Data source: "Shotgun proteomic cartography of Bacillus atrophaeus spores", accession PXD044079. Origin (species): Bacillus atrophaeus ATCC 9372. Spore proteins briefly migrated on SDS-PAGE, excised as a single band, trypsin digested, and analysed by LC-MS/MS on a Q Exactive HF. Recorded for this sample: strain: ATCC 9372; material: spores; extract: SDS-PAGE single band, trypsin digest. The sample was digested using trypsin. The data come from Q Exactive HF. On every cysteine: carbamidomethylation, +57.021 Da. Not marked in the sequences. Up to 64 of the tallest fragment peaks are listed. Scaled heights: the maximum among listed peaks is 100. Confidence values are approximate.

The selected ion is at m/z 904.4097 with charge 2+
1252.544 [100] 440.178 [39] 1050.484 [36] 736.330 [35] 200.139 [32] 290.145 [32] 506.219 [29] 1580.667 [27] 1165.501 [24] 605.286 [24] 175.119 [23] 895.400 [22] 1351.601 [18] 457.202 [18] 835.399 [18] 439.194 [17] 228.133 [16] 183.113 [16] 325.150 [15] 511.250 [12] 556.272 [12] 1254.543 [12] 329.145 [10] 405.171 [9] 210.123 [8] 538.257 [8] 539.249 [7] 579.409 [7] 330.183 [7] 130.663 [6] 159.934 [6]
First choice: QVNDVSDSQVMVTDDR, almost certain
Mods: none
Precursor mass error: -0.3 ppm
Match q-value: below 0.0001
From protein: Spore cortex protein (BATR1942_11680, A0ABM5LZT9)
Position in protein: 137-152
Taxon: Bacillus atrophaeus
Measured neutral mass: 1806.805 Da
Residues whose order the peaks leave open: Q1-V2, N3-D4, S8-Q9
Peak identities: 175.119 -> y1+; 200.139 -> a2+; 210.123 -> b2-H2O+; 228.133 -> b2+; 290.145 -> y2+; 325.150 -> b3-NH3+; 329.145 -> VND internal; 330.183 -> VMV internal; 405.171 -> y3+; 439.194 -> b4-H2O+; 440.178 -> b4-NH3+; 457.202 -> b4+; 506.219 -> y4+; 538.257 -> b5-H2O+; 539.249 -> b5-NH3+; 556.272 -> b5+; 605.286 -> y5+; 736.330 -> y6+; 835.399 -> y7+; 895.400 -> prec-H2O++; 1050.484 -> y9+; 1165.501 -> y10+; 1252.544 -> y11+; 1351.601 -> y12+; 1580.667 -> y14+